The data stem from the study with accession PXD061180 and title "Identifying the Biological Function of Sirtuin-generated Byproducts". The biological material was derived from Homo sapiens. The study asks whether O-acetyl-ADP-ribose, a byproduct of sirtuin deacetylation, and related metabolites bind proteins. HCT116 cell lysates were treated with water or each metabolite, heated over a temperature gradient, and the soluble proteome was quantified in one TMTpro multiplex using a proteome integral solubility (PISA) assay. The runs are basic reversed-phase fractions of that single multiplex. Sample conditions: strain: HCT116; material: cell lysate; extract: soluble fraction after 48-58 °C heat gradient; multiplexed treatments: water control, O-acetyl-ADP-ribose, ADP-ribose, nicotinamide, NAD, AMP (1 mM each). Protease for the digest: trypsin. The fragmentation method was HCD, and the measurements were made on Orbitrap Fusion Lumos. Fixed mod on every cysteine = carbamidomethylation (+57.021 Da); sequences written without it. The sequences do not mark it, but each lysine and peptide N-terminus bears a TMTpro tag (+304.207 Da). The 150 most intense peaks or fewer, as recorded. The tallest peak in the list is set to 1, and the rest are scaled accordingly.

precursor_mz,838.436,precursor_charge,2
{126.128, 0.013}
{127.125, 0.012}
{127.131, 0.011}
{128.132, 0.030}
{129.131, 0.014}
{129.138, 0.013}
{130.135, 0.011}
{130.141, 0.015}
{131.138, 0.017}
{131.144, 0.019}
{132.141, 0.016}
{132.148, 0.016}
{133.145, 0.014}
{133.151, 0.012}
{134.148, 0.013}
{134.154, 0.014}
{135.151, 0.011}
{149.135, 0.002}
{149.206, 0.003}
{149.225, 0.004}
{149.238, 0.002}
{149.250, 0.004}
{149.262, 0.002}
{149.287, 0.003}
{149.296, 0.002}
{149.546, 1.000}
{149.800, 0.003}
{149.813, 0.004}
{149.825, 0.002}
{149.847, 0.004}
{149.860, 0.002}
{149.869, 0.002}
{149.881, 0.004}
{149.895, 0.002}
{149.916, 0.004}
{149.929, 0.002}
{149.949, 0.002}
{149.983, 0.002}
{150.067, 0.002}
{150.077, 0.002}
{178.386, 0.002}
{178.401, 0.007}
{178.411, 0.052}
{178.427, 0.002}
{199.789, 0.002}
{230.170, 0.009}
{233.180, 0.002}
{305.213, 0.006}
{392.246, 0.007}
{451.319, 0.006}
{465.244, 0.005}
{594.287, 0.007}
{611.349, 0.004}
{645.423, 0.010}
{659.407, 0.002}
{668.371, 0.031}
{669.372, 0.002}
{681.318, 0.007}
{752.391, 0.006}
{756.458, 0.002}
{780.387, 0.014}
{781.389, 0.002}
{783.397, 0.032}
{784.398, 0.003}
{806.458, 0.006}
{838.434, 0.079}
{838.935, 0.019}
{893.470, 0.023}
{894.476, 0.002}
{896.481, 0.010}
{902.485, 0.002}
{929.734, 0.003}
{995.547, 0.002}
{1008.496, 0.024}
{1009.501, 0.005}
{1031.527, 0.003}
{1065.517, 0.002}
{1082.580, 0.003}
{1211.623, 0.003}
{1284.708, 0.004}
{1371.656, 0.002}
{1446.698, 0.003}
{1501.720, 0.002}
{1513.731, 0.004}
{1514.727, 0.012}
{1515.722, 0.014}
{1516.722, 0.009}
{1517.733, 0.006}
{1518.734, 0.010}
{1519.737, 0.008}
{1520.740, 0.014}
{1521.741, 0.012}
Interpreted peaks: 126.128 reporter, 127.125 reporter, 127.131 reporter, 128.132 reporter, 129.131 reporter, 129.138 reporter, 130.135 reporter, 130.141 reporter, 131.138 reporter, 131.144 reporter, 132.141 reporter, 132.148 reporter, 133.145 reporter, 133.151 reporter, 134.148 reporter, 134.154 reporter, 135.151 reporter, 305.213 whole tag, 451.319 y1, 465.244 b1, 594.287 b2, 611.349 y2, 668.371 y3, 669.372 y3 iso1, 681.318 b3, 752.391 a4, 780.387 b4, 781.389 b4 iso1, 783.397 y4, 784.398 y4 iso1, 838.434 prec^2, 838.935 prec^2 iso1, 893.470 b5, 894.476 b5 iso1, 896.481 y5, 995.547 y6, 1008.496 b6, 1009.501 b6 iso1, 1065.517 b7, 1082.580 y7, 1211.623 y8
Candidate: CESVIN[Deamidated]GCK
Reliability: fairly confident
Alternative assignments: n/a
Theoretical neutral mass: 1674.8566 Da | Intensity explained: 30% | Backbone bonds with an ion: 8 of 8 | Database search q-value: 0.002 | Stretches of unproven order: none